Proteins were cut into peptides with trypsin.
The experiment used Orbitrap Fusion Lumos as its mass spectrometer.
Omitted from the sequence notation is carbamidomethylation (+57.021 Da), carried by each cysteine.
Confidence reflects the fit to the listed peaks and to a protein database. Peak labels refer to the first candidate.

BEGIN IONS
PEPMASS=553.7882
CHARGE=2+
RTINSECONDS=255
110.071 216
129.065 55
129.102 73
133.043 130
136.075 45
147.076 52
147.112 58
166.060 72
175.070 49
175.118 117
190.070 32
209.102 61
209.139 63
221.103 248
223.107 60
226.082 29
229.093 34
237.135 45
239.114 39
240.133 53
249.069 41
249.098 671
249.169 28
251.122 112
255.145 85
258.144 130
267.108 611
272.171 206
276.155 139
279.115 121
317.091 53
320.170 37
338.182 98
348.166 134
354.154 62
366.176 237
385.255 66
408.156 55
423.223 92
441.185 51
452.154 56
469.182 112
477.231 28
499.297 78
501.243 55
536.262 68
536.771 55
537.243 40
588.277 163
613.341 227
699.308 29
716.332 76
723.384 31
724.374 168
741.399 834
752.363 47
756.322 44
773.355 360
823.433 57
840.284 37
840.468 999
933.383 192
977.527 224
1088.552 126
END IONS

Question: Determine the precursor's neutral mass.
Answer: The neutral mass is 1105.562 Da, from (m/z − 1.00728) × 2.

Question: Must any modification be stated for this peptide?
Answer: None to report.

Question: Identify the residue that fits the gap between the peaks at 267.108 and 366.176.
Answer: A difference of 99.068 is observed; it matches valine (V), residue mass 99.068.

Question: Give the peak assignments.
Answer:
mz,ion
110.071,immonium H
175.118,y1
209.139,int. HV-CO
229.093,int. NN
237.135,int. HV
239.114,a2
249.098,b2-H2O
255.145,y2-NH3
267.108,b2
272.171,y2
338.182,a3
348.166,b3-H2O
366.176,b3
385.255,y3
499.297,y4
613.341,y5
724.374,y6-NH3
741.399,y6
823.433,y7-NH3
840.468,y7
977.527,y8

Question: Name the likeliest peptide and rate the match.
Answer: EHVQNNLPR - 99%

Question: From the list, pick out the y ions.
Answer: y1, y2, y3, y4, y5, y6, y7 and y8.

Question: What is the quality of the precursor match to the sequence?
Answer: m/z calculated: 553.7887. Resulting error: -0.9 ppm.

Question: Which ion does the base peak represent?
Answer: The ion at m/z 840.468 is y7, corresponding to the last 7 residues (VQNNLPR), charge 1+.

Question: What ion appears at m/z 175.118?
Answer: m/z: 175.118 | Ion: y1 | Description: the last residue (R), charge 1+